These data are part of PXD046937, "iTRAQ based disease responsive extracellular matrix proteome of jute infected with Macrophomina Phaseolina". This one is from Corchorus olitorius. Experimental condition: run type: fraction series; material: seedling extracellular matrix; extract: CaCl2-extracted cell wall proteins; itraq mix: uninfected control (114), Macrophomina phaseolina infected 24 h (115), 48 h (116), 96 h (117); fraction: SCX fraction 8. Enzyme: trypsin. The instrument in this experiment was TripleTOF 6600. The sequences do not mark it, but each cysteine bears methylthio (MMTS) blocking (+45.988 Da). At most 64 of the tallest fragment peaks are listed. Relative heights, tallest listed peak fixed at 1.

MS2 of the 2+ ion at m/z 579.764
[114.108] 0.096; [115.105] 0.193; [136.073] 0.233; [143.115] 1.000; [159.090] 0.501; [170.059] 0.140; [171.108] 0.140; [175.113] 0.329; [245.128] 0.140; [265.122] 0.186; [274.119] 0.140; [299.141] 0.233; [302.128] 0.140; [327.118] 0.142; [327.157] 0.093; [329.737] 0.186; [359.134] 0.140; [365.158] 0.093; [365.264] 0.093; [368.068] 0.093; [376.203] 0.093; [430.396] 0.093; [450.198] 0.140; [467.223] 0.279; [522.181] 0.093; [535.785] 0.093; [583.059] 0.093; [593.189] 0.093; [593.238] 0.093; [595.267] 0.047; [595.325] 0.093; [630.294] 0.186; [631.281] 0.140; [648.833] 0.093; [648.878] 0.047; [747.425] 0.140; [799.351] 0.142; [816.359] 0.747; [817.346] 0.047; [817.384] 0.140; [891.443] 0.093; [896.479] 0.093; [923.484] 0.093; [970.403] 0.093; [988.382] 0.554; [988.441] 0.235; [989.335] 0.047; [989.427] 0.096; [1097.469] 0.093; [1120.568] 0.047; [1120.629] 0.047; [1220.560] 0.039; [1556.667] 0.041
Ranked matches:
#1 AVGDWYYER (0.99)
Chemical formula: C54H71N13O16
Share of listed intensity explained: 47%
Bond coverage: 5 of 8
Protein: Pectin acetylesterase (COLO4_16728, A0A1R3JFX7)
Protein positions: 338-346
Protein's organism: Corchorus olitorius
What each peak is: y1 = 175.113 | y3 = 467.223 | y4 = 630.294 | y5 = 816.359 | y7 = 988.441 | b2 = 171.108 | y3-NH3 = 450.198 | y5-NH3 = 799.351 | y7-H2O = 970.403 | a2 = 143.115 | internal-GDW = 359.134 | Imm-Y = 136.073 | Imm-W = 159.090